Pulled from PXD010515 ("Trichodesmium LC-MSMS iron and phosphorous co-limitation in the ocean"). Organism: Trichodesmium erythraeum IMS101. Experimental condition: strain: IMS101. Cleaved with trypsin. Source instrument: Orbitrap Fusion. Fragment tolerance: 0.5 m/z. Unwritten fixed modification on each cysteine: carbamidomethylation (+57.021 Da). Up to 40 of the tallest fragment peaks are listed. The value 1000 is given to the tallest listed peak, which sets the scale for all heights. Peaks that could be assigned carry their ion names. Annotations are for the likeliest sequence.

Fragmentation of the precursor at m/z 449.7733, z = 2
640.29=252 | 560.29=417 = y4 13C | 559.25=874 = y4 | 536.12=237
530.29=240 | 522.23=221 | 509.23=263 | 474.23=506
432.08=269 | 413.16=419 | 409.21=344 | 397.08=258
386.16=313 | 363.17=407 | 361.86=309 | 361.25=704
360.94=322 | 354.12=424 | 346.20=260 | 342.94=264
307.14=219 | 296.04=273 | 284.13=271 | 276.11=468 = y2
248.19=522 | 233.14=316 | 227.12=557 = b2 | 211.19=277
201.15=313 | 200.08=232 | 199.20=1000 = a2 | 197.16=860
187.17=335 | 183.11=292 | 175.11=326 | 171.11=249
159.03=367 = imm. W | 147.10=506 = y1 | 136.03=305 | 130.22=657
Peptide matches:
  LILPWEK: 95%
Modified residues: none
Precursor error: -0.4 ppm
Explained intensity: 27%
Cleavages seen: 4 of 6
Protein match: Molecular chaperone-like (Tery_1559, Q115I5)
Taxon: Trichodesmium erythraeum
Measured neutral mass: 897.532 Da